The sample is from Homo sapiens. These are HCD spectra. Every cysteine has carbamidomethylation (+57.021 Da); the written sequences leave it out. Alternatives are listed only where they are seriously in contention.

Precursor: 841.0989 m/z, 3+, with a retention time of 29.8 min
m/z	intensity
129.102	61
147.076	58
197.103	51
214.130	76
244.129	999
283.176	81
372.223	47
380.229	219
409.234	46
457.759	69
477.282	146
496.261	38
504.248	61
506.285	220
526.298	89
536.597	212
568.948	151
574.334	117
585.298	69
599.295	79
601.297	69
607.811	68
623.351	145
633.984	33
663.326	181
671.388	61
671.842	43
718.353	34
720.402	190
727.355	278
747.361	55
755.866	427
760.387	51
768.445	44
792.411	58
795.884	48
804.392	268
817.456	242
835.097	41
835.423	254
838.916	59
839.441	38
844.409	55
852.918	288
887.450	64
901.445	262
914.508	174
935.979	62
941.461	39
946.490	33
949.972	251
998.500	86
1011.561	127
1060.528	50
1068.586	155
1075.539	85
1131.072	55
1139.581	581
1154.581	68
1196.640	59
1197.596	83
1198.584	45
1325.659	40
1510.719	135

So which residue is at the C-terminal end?
Glutamine, written Q.

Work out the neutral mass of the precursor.
2520.275 Da, which is the difference m/z − 1.00728 multiplied by 3.

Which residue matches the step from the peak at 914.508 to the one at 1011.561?
The difference is 97.053, which corresponds to proline (P), residue mass 97.053.

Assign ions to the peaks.
147.076,y1 +Q
244.129,y2 +P
372.223,y3 +K
526.298,y5 +PG
623.351,y6 +P
720.402,y7 +P
817.456,y8 +P
409.234,y8 2+
914.508,y9 +P
457.759,y9 2+
1011.561,y10 +P
506.285,y10 2+
1068.586,y11 +G
1196.640,y12 +Q
1154.581,y23 2+
214.130,b2 +GR
496.261,b5 +PQG
946.490,b9
1060.528,b11 +GG
1197.596,b12 +H
599.295,b12 2+
663.326,b13 2+ +Q
727.355,b14 2+ +Q
1510.719,b15 +G
755.866,b15 2+
804.392,b16 2+ +P
852.918,b17 2+ +P
901.445,b18 2+ +P
949.972,b19 2+ +P
998.500,b20 2+ +P
1075.539,b22 2+ +PG
1139.581,b23 2+ +K
197.103,b2-NH3
718.353,b14-H2O 2+
795.884,b16-NH3 2+
844.409,b17-NH3 2+
941.461,b19-NH3 2+
1131.072,b23-NH3 2+
835.097,parent-H2O 3+
835.423,parent-NH3 3+
283.176,int. PGK
380.229,int. PPGK
477.282,int. PPPGK
574.334,int. PPPPGK

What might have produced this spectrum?
GRPQGPPQQGGHQQGPPPPPPGKPQ
Match confidence: secure, 99%

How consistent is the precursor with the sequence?
Error in ppm: +0.6 (calculated m/z 841.0984).